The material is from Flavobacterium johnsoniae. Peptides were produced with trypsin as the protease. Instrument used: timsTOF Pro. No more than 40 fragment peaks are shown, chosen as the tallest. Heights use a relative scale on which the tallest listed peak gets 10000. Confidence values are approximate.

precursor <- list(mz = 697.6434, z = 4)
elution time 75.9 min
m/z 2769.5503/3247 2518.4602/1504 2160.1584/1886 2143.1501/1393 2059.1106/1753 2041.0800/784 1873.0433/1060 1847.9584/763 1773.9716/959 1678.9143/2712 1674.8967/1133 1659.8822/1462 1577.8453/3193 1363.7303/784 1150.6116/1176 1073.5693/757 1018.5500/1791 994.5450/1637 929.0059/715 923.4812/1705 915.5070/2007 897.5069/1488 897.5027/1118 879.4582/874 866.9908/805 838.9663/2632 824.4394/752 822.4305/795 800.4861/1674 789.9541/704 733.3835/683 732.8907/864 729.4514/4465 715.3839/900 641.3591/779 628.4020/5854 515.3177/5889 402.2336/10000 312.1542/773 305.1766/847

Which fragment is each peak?
305.18 -> y3, 312.15 -> internal-PVD, 402.23 -> y4, 515.32 -> y5, 628.40 -> y6, 729.45 -> y7, 732.89 -> b13^2, 800.49 -> y8, 822.43 -> b7, 838.97 -> b15^2, 897.50 -> y9-H2O, 915.51 -> y9, 923.48 -> b8, 994.55 -> b18^2, 1018.55 -> b9-H2O, 1150.61 -> b10, 1577.85 -> b14, 1659.88 -> b15-NH3, 1773.97 -> b16, 1873.04 -> b17, 2041.08 -> b19-H2O, 2059.11 -> b19, 2143.15 -> b20-NH3, 2160.16 -> b20

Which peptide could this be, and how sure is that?
TILDHELTLNADKIVPVDATLIPTGK
Probability: 99%

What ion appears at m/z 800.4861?
m/z 800.4861 is y8: the last 8 residues (ATLIPTGK), charge 1+.

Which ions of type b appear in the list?
b7, b8, b10, b13, b14, b15, b16, b17, b18, b19 and b20.